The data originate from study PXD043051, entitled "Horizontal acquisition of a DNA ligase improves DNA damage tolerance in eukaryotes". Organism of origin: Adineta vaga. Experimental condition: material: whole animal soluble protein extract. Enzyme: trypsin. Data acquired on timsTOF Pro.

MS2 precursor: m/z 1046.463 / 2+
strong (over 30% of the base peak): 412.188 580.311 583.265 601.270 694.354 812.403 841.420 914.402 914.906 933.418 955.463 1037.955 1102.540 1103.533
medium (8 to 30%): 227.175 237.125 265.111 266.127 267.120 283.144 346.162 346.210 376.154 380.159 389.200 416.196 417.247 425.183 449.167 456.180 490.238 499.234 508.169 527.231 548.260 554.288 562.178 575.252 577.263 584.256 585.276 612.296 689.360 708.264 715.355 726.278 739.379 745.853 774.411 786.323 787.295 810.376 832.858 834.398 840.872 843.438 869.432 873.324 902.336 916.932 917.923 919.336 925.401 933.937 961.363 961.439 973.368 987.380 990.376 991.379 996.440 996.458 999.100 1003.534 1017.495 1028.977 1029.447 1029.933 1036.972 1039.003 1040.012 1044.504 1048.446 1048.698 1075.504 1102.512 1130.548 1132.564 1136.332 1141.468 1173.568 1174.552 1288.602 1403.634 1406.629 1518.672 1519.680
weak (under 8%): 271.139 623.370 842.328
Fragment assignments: 955.463 -> y8 | 841.420 -> y7 | 694.354 -> y6 | 412.188 -> b3 | 1037.955 -> precursor-NH3^2 | 914.906 -> y15^2 M+1 | 580.311 -> y5 | 1102.540 -> y9 | 914.402 -> y15^2 | 417.247 -> y4 | 1173.568 -> y10 | 973.368 -> b8-NH3 | 237.125 -> a2 | 346.210 -> y3 | 1288.602 -> y11 | 508.169 -> internal YNDD | 1403.634 -> y12 | 575.252 -> b4 | 786.323 -> b6-H2O | 840.872 -> y14^2 | 919.336 -> b7 | 425.183 -> internal FYN | 449.167 -> internal DDAF | 787.295 -> b6-NH3 | 902.336 -> b7-NH3 | 990.376 -> b8 | 271.139 -> internal AQA
Top hit: TYFYNDDAFNFNYAQAK (99%)
Modified residues: none; Bonds covered: 13 of 16; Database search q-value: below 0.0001; Observed mass: 2090.911 Da; Stretches of unproven order: T1-Y2, Q15-K17